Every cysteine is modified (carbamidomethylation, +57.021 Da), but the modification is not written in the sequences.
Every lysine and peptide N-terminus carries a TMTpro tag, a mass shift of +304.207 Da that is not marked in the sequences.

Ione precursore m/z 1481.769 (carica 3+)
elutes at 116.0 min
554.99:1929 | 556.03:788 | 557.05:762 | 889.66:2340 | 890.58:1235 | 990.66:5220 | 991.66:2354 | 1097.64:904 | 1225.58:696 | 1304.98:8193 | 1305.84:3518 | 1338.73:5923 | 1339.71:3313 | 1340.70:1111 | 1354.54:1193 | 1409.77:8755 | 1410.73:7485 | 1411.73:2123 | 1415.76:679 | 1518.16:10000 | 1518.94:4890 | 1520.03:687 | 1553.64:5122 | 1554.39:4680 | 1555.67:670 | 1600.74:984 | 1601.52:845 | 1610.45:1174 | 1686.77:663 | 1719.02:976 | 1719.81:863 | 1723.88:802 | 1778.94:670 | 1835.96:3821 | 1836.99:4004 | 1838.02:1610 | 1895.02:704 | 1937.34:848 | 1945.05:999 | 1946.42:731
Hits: {"SYDDQLAQIAPETVPEDFILGIEDDTSSVTPVELK": 0.90}
Explained intensity: 71%
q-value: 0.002
Observed mass: 4442.285 Da
Residues the ladder does not order: S1-Y2, D3-A7, P11-T13, P15-G21, E23-V29, P31-K35
Fragment matches: {"y5": 889.66, "y6": 990.66, "y13": 1723.88, "y14": 1836.99, "y21++": 1304.98, "y22++": 1354.54, "y25++": 1518.16, "y26++": 1553.64, "y33++": 1945.05, "b7": 1097.64, "b8": 1225.58, "b9": 1338.73, "b10": 1409.77, "b14": 1835.96, "y5 isotope": 890.58, "y6 isotope": 991.66, "b9 isotope": 1339.71, "b10 isotope": 1410.73, "y14 isotope": 1838.02}

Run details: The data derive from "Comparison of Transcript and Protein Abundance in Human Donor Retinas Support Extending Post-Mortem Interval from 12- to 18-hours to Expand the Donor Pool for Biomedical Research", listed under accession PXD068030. Taxonomy: Homo sapiens. The sample: material: retina (macular punch inferior to fovea); mixed in multiplex: post-mortem interval 12 h and 18 h, 7 donors; fraction: high pH fraction 22% acetonitrile. The digestion used trypsin. Instrument: Orbitrap Eclipse, CID. Fragments were measured at unit resolution, so match them within 0.5 m/z.